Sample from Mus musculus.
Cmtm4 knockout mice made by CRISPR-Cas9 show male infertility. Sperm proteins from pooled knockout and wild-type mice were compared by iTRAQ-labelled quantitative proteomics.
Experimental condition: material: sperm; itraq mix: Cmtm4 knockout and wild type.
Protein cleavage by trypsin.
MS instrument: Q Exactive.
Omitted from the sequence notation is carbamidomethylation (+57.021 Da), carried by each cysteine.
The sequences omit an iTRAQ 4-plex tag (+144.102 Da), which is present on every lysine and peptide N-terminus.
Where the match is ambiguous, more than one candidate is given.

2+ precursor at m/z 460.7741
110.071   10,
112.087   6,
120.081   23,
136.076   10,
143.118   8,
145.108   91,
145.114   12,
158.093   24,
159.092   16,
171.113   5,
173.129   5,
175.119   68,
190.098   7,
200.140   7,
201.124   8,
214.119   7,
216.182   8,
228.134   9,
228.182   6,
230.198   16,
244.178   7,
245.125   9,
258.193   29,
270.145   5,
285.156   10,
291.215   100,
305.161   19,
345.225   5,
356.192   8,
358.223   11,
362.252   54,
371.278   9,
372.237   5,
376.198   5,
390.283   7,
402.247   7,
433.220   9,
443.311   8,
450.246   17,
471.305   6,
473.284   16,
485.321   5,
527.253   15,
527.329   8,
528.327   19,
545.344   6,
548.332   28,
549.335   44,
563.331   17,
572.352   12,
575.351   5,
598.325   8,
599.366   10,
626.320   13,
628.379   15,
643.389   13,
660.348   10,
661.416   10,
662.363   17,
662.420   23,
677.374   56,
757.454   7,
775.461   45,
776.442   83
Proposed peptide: VNLGAFR
Match confidence: firm
Theoretical neutral mass: 919.5361 Da; Matched intensity: 37%; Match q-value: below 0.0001; Protein match: COP9 signalosome complex subunit 5 (Cops5, O35864); Residues: 181-187
Peak annotations: whole tag at 145.108; y1+ at 175.119; y6+ at 677.374; y1-NH3+ at 158.093; immonium F at 120.081; b4+ at 528.327; y2-NH3+ at 305.161; y4+ at 450.246; y5+ at 563.331; b2+ at 358.223; b5+ at 599.366; y6-NH3+ at 660.348; internal NLG at 285.156; y4-NH3+ at 433.220; internal NLGA at 356.192; a1+ at 216.182; a3+ at 443.311; b1+ at 244.178; immonium R-NH3 at 112.087; b3+ at 471.305; y3-NH3+ at 376.198